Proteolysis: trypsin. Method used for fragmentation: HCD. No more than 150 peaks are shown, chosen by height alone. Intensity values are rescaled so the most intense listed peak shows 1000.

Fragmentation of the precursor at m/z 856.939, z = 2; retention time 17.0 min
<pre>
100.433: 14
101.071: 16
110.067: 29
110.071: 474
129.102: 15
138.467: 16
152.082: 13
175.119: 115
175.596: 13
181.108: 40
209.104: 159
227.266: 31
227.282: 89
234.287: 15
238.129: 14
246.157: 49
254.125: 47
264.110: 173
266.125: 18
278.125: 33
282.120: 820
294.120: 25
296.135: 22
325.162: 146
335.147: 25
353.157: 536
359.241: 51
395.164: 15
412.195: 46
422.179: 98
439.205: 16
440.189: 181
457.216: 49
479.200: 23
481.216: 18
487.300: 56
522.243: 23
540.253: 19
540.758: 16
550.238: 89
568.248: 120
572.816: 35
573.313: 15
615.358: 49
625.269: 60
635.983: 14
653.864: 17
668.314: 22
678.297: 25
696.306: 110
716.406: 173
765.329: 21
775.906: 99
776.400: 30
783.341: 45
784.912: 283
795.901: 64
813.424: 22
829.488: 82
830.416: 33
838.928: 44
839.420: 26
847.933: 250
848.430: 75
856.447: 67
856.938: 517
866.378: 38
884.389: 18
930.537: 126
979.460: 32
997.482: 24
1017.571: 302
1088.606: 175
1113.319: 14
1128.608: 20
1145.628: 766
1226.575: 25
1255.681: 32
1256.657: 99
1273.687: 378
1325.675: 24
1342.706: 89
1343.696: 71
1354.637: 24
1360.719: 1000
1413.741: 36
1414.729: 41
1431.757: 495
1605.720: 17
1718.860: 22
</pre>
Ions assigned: 101.071 imm(Q), 110.071 imm(H), 175.119 y1, 181.108 internal-HA-CO, 209.104 internal-HA, 246.157 y2, 254.125 a3, 264.110 b3-H2O, 266.125 internal-GHA, 278.125 internal-HAS-H2O, 282.120 b3, 296.135 internal-HAS, 325.162 a4, 335.147 b4-H2O, 353.157 b4, 359.241 y3, 412.195 a5, 422.179 b5-H2O, 440.189 b5, 487.300 y4, 540.253 a6, 550.238 b6-H2O, 568.248 b6, 615.358 y5, 625.269 b7, 668.314 a8, 678.297 b8-H2O, 696.306 b8, 716.406 y6, 765.329 b9-H2O, 775.906 y15-H2O(2+), 783.341 b9, 784.912 y15(2+), 813.424 y16(2+), 829.488 y7, 847.933 precursor-H2O(2+), 848.430 precursor-H2O(2+) M+1, 856.938 precursor(2+), 866.378 b10-H2O, 884.389 b10, 930.537 y8, 979.460 b11-H2O, 1017.571 y9, 1088.606 y10, 1128.608 y11-NH3, 1145.628 y11, 1226.575 b13, 1255.681 y12-H2O, 1256.657 y12-NH3, 1273.687 y12, 1342.706 y13-H2O, 1354.637 b14, 1360.719 y13, 1413.741 y14-H2O, 1414.729 y14-NH3, 1431.757 y14
Candidate: SGHASQGASTITQQLAR
Probability: 99%
Mods: none
Calculated mass: 1711.8602 Da
Explained intensity: 90%
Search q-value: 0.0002
Neutral mass: 1711.863 Da
Residues the ladder does not order: none